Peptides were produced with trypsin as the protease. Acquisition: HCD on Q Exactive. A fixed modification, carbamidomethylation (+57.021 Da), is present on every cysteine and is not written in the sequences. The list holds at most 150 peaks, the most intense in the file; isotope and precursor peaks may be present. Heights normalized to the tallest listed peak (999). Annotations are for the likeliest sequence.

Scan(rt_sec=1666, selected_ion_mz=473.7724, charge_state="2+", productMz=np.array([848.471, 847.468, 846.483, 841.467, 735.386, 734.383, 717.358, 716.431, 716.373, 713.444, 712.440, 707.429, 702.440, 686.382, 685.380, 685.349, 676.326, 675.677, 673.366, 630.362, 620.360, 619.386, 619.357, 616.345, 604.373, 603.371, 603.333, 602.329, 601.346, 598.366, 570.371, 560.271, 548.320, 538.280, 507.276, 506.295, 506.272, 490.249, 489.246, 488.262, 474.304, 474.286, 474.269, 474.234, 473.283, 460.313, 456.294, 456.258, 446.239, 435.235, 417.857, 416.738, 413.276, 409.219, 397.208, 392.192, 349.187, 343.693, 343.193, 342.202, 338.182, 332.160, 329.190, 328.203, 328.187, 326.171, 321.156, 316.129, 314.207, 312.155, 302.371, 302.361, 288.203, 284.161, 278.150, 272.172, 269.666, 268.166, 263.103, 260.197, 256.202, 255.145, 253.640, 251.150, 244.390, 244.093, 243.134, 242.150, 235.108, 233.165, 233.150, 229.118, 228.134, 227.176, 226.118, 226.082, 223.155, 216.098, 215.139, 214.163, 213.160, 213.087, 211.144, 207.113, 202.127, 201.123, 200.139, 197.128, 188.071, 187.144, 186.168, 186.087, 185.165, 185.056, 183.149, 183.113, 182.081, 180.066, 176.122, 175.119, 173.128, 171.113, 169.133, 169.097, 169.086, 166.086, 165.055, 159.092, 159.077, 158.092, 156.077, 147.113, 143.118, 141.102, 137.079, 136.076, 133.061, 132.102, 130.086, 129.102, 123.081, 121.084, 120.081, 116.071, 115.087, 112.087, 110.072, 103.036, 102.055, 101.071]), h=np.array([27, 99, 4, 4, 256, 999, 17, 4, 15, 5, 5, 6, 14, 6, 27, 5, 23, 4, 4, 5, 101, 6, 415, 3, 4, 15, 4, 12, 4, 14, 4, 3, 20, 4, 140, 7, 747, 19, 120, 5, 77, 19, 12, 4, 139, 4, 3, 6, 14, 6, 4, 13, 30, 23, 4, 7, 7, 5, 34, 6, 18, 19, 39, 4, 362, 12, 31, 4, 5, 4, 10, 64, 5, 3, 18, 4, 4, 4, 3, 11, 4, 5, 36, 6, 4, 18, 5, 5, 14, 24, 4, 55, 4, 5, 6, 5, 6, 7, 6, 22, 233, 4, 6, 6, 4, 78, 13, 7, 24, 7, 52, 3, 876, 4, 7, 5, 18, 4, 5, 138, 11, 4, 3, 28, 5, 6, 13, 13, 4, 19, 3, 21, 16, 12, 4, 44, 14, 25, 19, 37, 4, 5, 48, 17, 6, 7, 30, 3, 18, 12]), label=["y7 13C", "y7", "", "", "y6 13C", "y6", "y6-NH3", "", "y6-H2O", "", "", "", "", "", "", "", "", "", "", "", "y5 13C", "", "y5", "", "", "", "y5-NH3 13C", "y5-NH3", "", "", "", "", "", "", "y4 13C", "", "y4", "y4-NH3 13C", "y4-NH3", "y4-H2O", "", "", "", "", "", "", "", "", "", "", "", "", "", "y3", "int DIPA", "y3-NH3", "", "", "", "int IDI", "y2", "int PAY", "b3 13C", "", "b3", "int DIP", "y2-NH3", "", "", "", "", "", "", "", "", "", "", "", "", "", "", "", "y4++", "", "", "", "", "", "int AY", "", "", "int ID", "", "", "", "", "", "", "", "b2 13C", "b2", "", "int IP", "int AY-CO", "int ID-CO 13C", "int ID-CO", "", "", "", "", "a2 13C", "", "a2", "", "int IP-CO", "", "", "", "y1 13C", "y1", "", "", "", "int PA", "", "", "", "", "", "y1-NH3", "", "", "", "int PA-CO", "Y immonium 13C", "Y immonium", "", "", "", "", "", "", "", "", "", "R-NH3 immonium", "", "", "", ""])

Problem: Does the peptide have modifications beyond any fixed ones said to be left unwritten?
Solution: No, none.

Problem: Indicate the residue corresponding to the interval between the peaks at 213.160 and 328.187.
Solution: Delta = 115.027; match: aspartate (D) (residue mass 115.027).

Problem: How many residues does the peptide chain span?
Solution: 8 residues in total.

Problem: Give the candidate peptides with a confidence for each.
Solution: VIDIPAYR, 99%